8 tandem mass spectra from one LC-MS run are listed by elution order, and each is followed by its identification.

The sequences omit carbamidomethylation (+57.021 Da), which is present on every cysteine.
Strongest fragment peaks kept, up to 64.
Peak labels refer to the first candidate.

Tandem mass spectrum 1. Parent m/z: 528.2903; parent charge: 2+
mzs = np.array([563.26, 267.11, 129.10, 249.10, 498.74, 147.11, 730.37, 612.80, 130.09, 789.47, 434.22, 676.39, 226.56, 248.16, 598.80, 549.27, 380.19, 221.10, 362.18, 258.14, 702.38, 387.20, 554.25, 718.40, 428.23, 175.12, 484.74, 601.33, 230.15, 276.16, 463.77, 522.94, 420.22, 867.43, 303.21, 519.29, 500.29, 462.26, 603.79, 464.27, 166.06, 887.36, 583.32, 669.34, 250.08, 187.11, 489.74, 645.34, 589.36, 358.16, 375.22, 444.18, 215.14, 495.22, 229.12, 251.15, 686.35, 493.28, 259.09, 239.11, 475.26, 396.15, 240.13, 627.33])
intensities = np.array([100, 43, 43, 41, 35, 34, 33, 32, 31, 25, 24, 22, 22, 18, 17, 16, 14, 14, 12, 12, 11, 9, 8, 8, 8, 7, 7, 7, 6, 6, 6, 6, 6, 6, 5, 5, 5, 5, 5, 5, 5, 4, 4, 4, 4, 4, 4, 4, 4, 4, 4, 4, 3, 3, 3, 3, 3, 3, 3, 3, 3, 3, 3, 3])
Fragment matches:
m/z 147.11: y1 +K
m/z 276.16: y2 +E
m/z 375.22: y3 +V
m/z 462.26: y4 +S
m/z 676.39: y6 +IT
m/z 789.47: y7 +I
m/z 463.77: y8++ +H
m/z 267.11: b2 +EH
m/z 380.19: b3 +I
m/z 493.28: b4 +I
m/z 129.10: y1-H2O
m/z 130.09: y1-NH3
m/z 258.14: y2-H2O
m/z 249.10: b2-H2O
m/z 362.18: b3-H2O
m/z 239.11: a2
m/z 519.29: p-H2O++
Candidate: EHIITSVEK (prob. 0.99)
Order taken from the database: none
Probably mixed in: RTEITEHEEVITK/3 at m/z 528.95, with y2 248.16, b3 387.20, y5 589.36, b5 601.33, b6 730.37, b7 867.43

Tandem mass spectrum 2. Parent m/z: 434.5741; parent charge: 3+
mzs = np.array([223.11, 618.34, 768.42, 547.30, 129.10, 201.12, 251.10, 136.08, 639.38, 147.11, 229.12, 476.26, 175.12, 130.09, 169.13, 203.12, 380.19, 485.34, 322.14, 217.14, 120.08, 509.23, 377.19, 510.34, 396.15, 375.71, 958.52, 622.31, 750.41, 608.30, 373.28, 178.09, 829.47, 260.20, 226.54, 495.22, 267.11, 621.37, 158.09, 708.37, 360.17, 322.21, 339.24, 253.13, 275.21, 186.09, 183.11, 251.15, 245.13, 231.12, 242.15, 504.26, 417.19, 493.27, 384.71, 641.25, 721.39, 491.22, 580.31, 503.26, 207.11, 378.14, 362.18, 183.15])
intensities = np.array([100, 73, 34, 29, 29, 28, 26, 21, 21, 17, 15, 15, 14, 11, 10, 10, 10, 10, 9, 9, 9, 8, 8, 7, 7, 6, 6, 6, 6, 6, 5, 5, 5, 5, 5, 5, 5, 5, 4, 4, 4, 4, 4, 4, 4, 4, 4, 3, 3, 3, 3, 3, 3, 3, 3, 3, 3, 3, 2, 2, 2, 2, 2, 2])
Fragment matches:
m/z 147.11: y1 +K
m/z 275.21: y2 +K
m/z 485.34: y4 +PL
m/z 829.47: y7 +NTE
m/z 958.52: y8 +E
m/z 245.13: b2 +IM
m/z 129.10: y1-H2O
m/z 130.09: y1-NH3
m/z 217.14: a2
Candidate: IMVENTEPLKK (prob. 0.90)
Order taken from the database: I1-M2, N5-E7, P8-L9
Probably mixed in: SYAAVMAR/2 at m/z 434.72, with y1 175.12, b2 251.10, b3 322.14, y3 377.19, y4 476.26, y5 547.30, y6 618.34

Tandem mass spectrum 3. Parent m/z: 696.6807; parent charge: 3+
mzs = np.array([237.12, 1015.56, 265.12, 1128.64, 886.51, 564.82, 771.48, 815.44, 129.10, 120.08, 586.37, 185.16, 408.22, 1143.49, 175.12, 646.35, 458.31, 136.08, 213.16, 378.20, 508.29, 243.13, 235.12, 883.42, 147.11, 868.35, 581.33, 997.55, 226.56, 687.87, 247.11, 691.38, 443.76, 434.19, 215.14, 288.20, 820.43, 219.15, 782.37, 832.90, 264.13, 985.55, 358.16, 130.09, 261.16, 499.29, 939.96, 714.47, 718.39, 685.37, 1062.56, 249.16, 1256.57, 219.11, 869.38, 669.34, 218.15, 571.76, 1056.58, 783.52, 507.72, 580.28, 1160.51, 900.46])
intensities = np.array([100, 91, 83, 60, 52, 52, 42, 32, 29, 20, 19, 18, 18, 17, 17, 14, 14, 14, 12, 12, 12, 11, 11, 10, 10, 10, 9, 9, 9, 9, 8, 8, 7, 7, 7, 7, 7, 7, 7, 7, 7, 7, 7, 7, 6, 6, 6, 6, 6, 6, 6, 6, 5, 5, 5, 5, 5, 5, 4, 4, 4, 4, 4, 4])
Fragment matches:
m/z 147.11: y1 +K
m/z 218.15: y2 +A
m/z 581.33: y5 +YTV
m/z 718.39: y6 +H
m/z 815.44: y7 +P
m/z 408.22: y7++
m/z 985.55: y9 +GI
m/z 1056.58: y10 +A
m/z 1160.51: b11
m/z 129.10: y1-H2O
m/z 130.09: y1-NH3
m/z 434.19: b8-H2O++
m/z 507.72: b9-H2O++
m/z 1143.49: b11-NH3
m/z 571.76: b11-H2O++
m/z 1256.57: b12-NH3
m/z 264.13: a2
m/z 120.08: F immonium
m/z 136.08: Y immonium
Candidate: QYGGVHENFAGIPHYTVAK (prob. 0.90)
Order taken from the database: Q1-F9, Y15-V17

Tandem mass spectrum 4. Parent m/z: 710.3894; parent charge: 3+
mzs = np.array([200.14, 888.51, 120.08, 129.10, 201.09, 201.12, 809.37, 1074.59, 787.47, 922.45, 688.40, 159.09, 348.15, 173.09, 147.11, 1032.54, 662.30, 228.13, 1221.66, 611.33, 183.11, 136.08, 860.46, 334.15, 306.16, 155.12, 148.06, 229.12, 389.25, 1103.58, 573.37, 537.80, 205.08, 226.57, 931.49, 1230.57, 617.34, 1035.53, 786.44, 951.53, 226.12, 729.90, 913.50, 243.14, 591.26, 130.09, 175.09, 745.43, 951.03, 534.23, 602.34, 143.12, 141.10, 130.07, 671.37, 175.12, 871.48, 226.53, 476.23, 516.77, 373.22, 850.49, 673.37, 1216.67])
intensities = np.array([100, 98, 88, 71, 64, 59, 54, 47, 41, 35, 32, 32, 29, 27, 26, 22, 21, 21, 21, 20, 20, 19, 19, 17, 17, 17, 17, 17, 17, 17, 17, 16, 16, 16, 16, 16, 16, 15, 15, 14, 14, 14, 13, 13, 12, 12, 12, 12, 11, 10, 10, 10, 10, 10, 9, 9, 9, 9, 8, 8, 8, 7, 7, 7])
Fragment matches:
m/z 175.12: y1 +R
m/z 617.34: y5
m/z 745.43: y6 +K
m/z 373.22: y6++
m/z 860.46: y7 +D
m/z 931.49: y8 +A
m/z 1032.54: y9 +T
m/z 516.77: y9++
m/z 1103.58: y10 +A
m/z 1216.67: y11 +L
m/z 673.37: y12++ +E
m/z 729.90: y13++ +L
m/z 786.44: y14++ +I
m/z 850.49: y15++ +K
m/z 951.03: y17++ +SN
m/z 229.12: b2 +DI
m/z 671.37: b6
m/z 913.50: b8 +LE
m/z 243.14: y4-H2O++
m/z 201.12: a2
m/z 951.53: y17++ isotope
Candidate: DISNKILELATADKNINTR (prob. 0.99)
Order taken from the database: D1-I2, S3-N4, N15-T18

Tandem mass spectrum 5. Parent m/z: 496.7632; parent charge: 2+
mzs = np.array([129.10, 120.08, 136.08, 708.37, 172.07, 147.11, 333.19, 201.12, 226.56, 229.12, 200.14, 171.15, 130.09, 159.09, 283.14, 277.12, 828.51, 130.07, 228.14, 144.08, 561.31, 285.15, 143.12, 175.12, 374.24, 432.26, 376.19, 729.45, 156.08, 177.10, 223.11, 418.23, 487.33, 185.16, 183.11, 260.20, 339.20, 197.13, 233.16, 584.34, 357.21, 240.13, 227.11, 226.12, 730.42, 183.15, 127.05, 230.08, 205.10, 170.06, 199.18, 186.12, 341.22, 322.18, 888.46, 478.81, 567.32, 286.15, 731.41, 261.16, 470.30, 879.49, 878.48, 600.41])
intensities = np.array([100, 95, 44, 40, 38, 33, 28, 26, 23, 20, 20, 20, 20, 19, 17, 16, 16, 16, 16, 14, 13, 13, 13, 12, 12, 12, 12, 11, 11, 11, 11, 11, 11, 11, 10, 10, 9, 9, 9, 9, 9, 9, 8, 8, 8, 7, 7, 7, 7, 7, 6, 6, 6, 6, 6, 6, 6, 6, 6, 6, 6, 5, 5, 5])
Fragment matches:
m/z 147.11: y1 +K
m/z 333.19: y2 +W
m/z 432.26: y3 +V
m/z 561.31: y4 +E
m/z 708.37: y5 +F
m/z 878.48: y7 +GI
m/z 172.07: b2 +NG
m/z 285.15: b3 +I
m/z 129.10: y1-H2O
m/z 130.09: y1-NH3
m/z 144.08: a2
m/z 376.19: int. FEV
m/z 120.08: F immonium
m/z 159.09: W immonium
Candidate: NGIFEVWK (prob. 0.99)
Order taken from the database: none

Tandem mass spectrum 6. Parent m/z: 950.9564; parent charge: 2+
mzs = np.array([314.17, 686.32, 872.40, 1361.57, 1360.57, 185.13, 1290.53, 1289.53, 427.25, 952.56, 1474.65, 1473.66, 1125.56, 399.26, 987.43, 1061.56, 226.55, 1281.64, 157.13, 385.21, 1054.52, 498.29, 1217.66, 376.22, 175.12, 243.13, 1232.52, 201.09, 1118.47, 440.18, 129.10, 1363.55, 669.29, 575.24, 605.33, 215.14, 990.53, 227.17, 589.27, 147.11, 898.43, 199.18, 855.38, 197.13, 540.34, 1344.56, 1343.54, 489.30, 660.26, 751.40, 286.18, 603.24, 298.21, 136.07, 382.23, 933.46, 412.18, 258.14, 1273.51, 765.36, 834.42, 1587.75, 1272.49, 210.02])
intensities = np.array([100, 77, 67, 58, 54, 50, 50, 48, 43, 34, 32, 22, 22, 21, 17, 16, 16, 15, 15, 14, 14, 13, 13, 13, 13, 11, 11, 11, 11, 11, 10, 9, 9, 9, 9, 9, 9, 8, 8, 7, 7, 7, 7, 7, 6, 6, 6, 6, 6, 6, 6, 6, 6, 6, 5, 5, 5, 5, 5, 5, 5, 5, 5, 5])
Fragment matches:
m/z 147.11: y1 +K
m/z 376.22: y3 +TQ
m/z 489.30: y4 +I
m/z 751.40: y6 +FD
m/z 898.43: y7 +M(ox)
m/z 1054.52: y9 +GV
m/z 1125.56: y10 +A
m/z 1281.64: y12 +GV
m/z 129.10: y1-H2O
m/z 990.53: y9-CH4SO
m/z 1061.56: y10-CH4SO
m/z 1217.66: y12-CH4SO
m/z 440.18: b5-NH3
m/z 603.24: b6-NH3
m/z 660.26: b7-NH3
m/z 258.14: a3
m/z 136.07: Y immonium
Candidate: LGDGNYGVAGVM(ox)FDITQK (prob. 0.90)
Order taken from the database: L1-Y6, G7-V8, G10-V11, F13-D14, T16-Q17
Probably mixed in: IAEIIAGNMDWPGNNER/2 at m/z 950.45, with y1 175.12, b2 185.13, b3 314.17, b4 427.25, b5 540.34, y5 589.27, y6 686.32, y7 872.40, y8 987.43, y9 1118.47, y10 1232.52, y11 1289.53, y12 1360.57, y13 1473.66

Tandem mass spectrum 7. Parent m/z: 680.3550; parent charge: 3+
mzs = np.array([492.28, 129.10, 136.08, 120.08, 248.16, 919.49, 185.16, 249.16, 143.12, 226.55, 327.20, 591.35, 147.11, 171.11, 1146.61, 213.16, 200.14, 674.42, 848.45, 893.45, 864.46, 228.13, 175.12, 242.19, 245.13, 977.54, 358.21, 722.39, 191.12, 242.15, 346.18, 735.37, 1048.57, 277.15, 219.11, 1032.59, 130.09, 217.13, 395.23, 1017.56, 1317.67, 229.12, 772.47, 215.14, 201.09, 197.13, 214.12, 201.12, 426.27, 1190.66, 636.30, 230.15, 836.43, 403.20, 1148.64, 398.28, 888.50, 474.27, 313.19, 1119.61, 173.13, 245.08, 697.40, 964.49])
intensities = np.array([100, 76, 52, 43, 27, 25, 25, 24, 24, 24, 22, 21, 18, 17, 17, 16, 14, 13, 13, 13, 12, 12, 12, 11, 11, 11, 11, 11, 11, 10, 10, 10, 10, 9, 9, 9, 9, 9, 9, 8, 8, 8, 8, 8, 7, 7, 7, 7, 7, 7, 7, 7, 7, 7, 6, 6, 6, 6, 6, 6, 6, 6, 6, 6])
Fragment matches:
m/z 147.11: y1 +K
m/z 248.16: y2 +T
m/z 395.23: y3 +F
m/z 492.28: y4 +P
m/z 591.35: y5 +V
m/z 722.39: y6 +M
m/z 836.43: y7 +N
m/z 893.45: y8 +G
m/z 242.19: b2 +IK
m/z 674.42: b6
m/z 1017.56: b9 +IDD
m/z 1146.61: b10 +E
m/z 1317.67: b12 +GN
m/z 129.10: y1-H2O
m/z 130.09: y1-NH3
m/z 230.15: y2-H2O
m/z 474.27: y4-H2O
m/z 143.12: int. GI-CO
m/z 171.11: int. GI
m/z 197.13: int. VP
m/z 201.12: int. ID-CO
m/z 217.13: int. PF-CO
m/z 229.12: int. ID
m/z 245.08: int. DE
m/z 245.13: int. PF
m/z 249.16: int. IY-CO
m/z 277.15: int. IY
m/z 346.18: int. PFT
m/z 120.08: F immonium
m/z 136.08: Y immonium
Candidate: IKVGIYIDDEGNMVPFTK (prob. 0.99)
Order taken from the database: I1-K2, V3-Y6, I7-D9
Probably mixed in: LVNIALVQEMTK/2 at m/z 679.89, with b2 213.16, b3 327.20, y5 636.30, y6 735.37, y7 848.45, y8 919.49

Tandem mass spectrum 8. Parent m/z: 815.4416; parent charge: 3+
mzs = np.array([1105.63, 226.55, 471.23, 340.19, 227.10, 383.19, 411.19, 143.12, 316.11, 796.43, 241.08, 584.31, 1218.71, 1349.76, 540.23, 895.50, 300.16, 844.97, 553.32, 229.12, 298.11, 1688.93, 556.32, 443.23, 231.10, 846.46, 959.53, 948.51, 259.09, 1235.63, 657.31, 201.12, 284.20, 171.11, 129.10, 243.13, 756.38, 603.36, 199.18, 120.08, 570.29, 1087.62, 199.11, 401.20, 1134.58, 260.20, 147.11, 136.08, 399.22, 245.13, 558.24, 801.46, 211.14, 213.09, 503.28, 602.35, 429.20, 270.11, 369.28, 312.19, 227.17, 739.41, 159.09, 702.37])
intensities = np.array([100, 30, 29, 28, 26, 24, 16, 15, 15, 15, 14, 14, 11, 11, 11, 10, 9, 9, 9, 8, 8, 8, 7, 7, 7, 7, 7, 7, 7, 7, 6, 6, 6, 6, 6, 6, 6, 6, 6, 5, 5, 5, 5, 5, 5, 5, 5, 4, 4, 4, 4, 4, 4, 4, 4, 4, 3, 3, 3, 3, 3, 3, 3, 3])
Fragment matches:
m/z 147.11: y1 +K
m/z 260.20: y2 +L
m/z 503.28: y4 +NE
m/z 602.35: y5 +V
m/z 739.41: y6 +H
m/z 796.43: y7 +G
m/z 895.50: y8 +V
m/z 1105.63: y10 +PL
m/z 553.32: y10++
m/z 1218.71: y11 +I
m/z 1349.76: y12 +M
m/z 1688.93: y15 +PEI
m/z 844.97: y15++
m/z 259.09: b2 +EE
m/z 316.11: b3 +G
m/z 429.20: b4 +I
m/z 558.24: b5 +E
m/z 657.31: b6 +V
m/z 756.38: b7 +V
m/z 129.10: y1-H2O
m/z 1087.62: y10-H2O
m/z 241.08: b2-H2O
m/z 298.11: b3-H2O
m/z 411.19: b4-H2O
m/z 540.23: b5-H2O
m/z 231.10: a2
m/z 401.20: a4
m/z 143.12: int. GI-CO
m/z 171.11: int. GI
m/z 199.11: int. PE-CO
m/z 201.12: int. EV-CO
m/z 211.14: int. IP
m/z 227.10: int. PE
m/z 229.12: int. EV
m/z 243.13: int. IE
m/z 245.13: int. IM
m/z 300.16: int. EGI
m/z 340.19: int. PEI
m/z 399.22: int. GIEV
m/z 471.23: int. PEIM
m/z 584.31: int. PEIMI
m/z 603.36: int. PLVGHV
Candidate: EEGIEVVPEIMIPLVGHVNELK (prob. 0.99)
Order taken from the database: P8-I10, P13-L14, N19-E20

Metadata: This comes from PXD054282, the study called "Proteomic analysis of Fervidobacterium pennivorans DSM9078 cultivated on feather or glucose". The sample comes from Fervidobacterium pennivorans DSM 9078. Conditions of this sample: strain: DSM 9078; genome: CP003260. Digestion enzyme: trypsin. Mass spectrometer used: Orbitrap Exploris 480.